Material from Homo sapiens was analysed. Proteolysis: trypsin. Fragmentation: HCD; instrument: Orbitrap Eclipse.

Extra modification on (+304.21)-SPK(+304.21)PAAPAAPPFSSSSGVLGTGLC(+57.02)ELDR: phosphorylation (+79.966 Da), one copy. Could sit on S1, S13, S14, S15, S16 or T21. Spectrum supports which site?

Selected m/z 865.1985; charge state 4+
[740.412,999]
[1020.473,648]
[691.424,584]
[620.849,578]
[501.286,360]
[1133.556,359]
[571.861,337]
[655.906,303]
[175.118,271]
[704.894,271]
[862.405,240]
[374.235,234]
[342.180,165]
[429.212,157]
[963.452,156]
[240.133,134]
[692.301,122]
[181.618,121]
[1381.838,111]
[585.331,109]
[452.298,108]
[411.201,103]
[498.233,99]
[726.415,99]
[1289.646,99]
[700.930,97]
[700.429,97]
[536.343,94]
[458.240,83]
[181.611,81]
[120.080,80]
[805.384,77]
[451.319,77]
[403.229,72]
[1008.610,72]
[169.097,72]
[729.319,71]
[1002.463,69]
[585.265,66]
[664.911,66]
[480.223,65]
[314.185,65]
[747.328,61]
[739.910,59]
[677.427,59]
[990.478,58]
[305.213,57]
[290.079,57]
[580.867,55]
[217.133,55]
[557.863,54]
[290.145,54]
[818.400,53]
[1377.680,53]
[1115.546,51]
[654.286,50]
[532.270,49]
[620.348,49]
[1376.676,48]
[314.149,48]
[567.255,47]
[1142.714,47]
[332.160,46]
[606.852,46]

Assigned site S1: (+304.21)-S(+79.97)PK(+304.21)PAAPAAPPFSSSSGVLGTGLC(+57.02)ELDR. The modification must be on S1, not on S13, to fit b3^2 at 501.286, b6^2 at 620.849 and b9^2 at 740.412. With the modification on S1 there is a fit to b3^2 at 501.286, b6^2 at 620.849 and b9^2 at 740.412; with it on S14 there is not. Checked against b3^2 at 501.286, b6^2 at 620.849 and b9^2 at 740.412: S1 fits, no fit for S15.

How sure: near certain
Peak identities: imm. F at 120.080, internal PA at 169.097, y1 at 175.118, internal PAA at 240.133, internal C(+57.02)E at 290.079, y2 at 290.145, tag ion at 305.213, internal PFS-18 at 314.149, internal PFS at 332.160, internal PPF at 342.180, y3 at 403.229, internal PPFS at 429.212, b3-98^2 at 452.298, b3^2 at 501.286, y4 at 532.270, b5-98^2 at 536.343, b6-98^2 at 571.861, b5^2 at 585.331, b6^2 at 620.849, b8-98^2 at 655.906, b9-98^2 at 691.424, y5 at 692.301, b8^2 at 704.894, b9^2 at 740.412, y6 at 805.384, y7 at 862.405, y8 at 963.452, y9-18 at 1002.463, y9 at 1020.473, y10-18 at 1115.546, y10 at 1133.556, b6-98 at 1142.714, y12 at 1289.646, y13 at 1376.676, y13 isotope at 1377.680, b9-98 at 1381.838